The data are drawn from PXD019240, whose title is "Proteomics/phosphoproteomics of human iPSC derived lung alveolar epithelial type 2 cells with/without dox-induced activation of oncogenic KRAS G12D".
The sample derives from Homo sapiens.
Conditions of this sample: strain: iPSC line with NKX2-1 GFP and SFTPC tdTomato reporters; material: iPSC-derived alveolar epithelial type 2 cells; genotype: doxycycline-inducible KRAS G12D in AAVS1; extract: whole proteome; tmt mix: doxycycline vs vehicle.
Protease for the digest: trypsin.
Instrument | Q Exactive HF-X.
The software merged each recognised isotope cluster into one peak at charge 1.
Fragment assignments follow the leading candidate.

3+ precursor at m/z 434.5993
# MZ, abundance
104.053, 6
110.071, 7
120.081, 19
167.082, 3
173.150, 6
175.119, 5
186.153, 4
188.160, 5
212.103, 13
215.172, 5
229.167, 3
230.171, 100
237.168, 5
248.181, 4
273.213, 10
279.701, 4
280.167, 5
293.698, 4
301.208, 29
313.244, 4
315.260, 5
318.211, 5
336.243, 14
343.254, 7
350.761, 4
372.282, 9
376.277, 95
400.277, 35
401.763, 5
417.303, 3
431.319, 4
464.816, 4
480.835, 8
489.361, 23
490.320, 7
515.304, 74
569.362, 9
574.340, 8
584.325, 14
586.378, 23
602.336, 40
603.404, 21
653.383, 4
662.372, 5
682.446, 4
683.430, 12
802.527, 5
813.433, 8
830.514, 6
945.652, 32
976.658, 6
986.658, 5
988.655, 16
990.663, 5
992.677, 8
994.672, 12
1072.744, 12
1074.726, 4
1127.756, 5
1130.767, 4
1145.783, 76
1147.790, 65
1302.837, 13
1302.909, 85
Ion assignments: y1 +K[TMT6plex] at 376.277; y2 +I at 489.361; y3 +N at 603.404; b1 +[TMT6plex]-A at 301.208; b2 +V at 400.277; b3 +D at 515.304; b4 +S at 602.336; b6 +PN at 813.433; y3-NH3 at 586.378; y4-H2O at 682.446; y4-NH3 at 683.430; b4-H2O at 584.325; a1 at 273.213; a2 at 372.282; a4 at 574.340; intact tag at 230.171
Likeliest peptide: [TMT6plex]-AVDSPNIK[TMT6plex]
Estimated confidence: 99%
Next best: none
Calculated monoisotopic mass: 1300.7756 Da
Explained intensity: 48%
Bonds covered: 7 of 7
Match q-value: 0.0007
Neutral mass: 1300.776 Da
Residues the ladder does not order: none